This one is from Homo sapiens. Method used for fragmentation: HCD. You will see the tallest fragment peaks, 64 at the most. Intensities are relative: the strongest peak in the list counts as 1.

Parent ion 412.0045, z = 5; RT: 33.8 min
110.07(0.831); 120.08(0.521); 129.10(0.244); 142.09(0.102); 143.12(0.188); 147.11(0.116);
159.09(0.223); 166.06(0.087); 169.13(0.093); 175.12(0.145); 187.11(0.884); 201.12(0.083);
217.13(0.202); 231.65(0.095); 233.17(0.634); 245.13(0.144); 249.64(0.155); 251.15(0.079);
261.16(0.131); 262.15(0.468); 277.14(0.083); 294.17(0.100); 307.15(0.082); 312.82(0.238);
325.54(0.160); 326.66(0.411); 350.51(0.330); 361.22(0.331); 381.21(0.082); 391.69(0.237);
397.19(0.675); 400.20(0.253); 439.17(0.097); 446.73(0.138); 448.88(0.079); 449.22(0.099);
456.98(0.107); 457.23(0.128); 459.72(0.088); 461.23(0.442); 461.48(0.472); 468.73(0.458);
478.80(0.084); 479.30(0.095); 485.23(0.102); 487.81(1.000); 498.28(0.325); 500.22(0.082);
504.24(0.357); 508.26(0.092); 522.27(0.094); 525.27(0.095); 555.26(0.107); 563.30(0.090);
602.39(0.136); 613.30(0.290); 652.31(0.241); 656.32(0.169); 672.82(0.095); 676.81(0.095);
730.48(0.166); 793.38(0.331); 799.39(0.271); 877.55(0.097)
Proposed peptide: DVHRPVGMDIHWDHVSR (very high, 99%)
Mods: none
Chemical formula: C89H134N30O25S
Monoisotopic mass: 2054.9857 Da
Protein match: Carbohydrate sulfotransferase 8 (CHST8, Q9H2A9)
Protein's organism: Homo sapiens
Order not fixed by the main ion series: D1-R4, P5-V6
Identified fragments:
110.07: imm H
159.09: imm W
175.12: y1
187.11: a2
245.13: y2-17
249.64: y4^2
251.15: int. IH
262.15: y2
294.17: int. HR
307.15: y5^2
312.82: y7^3
350.51: y8^3
361.22: y3
381.21: b7^2
391.69: y6-17^2
400.20: y6^2
439.17: int. HWD
446.73: b8^2
459.72: y7-18^2
468.73: y7^2
498.28: y4
500.22: int. PVGMD
504.24: b9^2
508.26: b4
525.27: y8^2
613.30: y5
676.81: y11^2
799.39: y6